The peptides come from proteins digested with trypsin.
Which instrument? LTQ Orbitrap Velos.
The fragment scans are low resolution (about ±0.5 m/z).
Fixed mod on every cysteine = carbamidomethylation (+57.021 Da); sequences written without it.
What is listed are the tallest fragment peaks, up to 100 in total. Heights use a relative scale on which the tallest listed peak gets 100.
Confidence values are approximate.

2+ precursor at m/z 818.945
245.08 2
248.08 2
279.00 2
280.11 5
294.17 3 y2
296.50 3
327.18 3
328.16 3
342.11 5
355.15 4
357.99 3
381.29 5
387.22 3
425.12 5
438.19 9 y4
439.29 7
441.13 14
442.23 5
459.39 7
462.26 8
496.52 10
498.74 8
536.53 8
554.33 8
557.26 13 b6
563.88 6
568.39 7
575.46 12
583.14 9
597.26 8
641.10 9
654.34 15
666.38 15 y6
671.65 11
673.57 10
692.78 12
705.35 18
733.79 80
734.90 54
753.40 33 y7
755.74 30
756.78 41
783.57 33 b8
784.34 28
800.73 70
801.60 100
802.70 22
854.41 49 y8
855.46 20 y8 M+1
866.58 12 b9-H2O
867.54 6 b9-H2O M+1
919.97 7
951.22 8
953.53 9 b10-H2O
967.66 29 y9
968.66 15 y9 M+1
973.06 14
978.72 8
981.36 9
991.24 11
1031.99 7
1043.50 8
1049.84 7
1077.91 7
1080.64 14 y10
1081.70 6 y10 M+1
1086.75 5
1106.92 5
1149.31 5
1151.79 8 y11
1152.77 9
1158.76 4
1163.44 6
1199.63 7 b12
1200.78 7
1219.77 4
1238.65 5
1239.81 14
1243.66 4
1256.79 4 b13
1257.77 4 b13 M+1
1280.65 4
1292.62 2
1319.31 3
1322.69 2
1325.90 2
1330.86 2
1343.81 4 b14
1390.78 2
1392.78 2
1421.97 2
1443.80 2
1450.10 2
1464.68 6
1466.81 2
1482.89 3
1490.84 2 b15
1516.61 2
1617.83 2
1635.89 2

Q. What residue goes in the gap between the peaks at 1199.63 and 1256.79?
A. The difference is 57.16, which corresponds to glycine (G), residue mass 57.02.

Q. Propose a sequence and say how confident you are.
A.
#1 VGELSALLTSDLGSFK, probability 0.99

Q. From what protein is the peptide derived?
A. ABC transporter B family member 28 (D5086_0000115420, A0A4U5QA30), residues 208 to 223.

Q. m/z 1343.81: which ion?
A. m/z 1343.81 represents b14, namely the first 14 residues (VGELSALLTSDLGS), charge 1+.